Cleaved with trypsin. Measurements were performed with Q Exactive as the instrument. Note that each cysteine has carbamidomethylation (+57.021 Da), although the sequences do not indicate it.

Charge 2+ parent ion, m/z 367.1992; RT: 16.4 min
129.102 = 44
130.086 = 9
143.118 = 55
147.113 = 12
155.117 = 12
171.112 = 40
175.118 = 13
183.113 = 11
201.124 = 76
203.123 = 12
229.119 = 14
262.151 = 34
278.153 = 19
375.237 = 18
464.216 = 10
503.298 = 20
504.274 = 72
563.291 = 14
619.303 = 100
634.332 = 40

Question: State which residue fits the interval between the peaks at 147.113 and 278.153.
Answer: Delta = 131.040; match: methionine (M) (residue mass 131.040).

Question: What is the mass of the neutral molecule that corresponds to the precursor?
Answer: With 1.00728 as the proton mass, (m/z − 1.00728) × 2 = 732.384 Da.

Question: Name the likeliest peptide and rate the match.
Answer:
1) VAVADMK, very strong

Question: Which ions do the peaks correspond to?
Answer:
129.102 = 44 y1-H2O
130.086 = 9 y1-NH3
143.118 = 55 a2
147.113 = 12 y1
155.117 = 12 ?
171.112 = 40 b2
175.118 = 13 ?
183.113 = 11 ?
201.124 = 76 ?
203.123 = 12 ?
229.119 = 14 ?
262.151 = 34 ?
278.153 = 19 y2
375.237 = 18 ?
464.216 = 10 y4
503.298 = 20 ?
504.274 = 72 ?
563.291 = 14 ?
619.303 = 100 ?
634.332 = 40 ?

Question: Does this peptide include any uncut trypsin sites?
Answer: No site was missed.

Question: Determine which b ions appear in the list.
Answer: b2.

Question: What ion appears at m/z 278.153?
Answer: m/z 278.153: y2, the last 2 residues (MK), charge 1+.

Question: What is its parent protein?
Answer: Cytoplasmic aconitate hydratase (A0A8C0MRU5), residues 465 to 471; number of other genes with the same peptide: 3.